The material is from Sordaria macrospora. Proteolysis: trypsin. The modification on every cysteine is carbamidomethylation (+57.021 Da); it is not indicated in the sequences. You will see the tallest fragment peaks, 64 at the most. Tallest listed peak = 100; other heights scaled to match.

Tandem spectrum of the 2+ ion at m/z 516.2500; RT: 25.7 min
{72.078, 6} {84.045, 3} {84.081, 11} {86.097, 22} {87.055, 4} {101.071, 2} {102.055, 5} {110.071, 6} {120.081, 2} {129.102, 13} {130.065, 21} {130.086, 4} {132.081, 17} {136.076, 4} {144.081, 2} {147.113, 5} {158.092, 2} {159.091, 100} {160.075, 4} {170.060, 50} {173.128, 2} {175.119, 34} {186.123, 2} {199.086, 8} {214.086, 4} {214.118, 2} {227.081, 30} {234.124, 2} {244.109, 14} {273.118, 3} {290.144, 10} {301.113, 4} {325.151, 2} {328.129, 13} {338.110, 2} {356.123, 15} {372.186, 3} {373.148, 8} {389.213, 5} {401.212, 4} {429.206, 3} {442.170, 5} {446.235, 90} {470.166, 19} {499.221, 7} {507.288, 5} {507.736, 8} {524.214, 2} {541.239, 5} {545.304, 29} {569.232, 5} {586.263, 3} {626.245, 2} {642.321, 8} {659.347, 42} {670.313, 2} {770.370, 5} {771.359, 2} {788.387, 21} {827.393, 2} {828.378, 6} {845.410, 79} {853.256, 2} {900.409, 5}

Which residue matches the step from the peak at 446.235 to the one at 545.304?
A gap of 99.069 fits valine (V), residue mass 99.068.

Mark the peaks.
175.119 [y1 +R], 290.144 [y2 +D], 389.213 [y3 +V], 446.235 [y4 +G], 545.304 [y5 +V], 659.347 [y6 +N], 788.387 [y7 +Q[Deamidated]], 845.410 [y8 +G], 244.109 [b2 +WG], 373.148 [b3 +Q[Deamidated]], 586.263 [b5 +NV], 158.092 [y1-NH3], 273.118 [y2-NH3], 372.186 [y3-NH3], 429.206 [y4-NH3], 642.321 [y6-NH3], 771.359 [y7-NH3], 827.393 [y8-H2O], 828.378 [y8-NH3], 356.123 [b3-NH3], 470.166 [b4-NH3], 569.232 [b5-NH3], 507.736 [p-NH3(2+)], 186.123 [internal-NV-CO], 214.118 [internal-NV], 301.113 [internal-GQ[Deamidated]N], 87.055 [imm. N], 159.091 [imm. W]

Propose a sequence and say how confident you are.
WGQ[Deamidated]NVGVDR
Conf.: confident, 99%
Lower-ranked matches: n/a

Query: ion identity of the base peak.
m/z 159.091 is imm. W: the immonium ion of tryptophan.

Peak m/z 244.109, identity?
m/z 244.109 is labelled b2, which refers to the first 2 residues (WG), charge 1+.

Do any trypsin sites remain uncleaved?
No missed sites.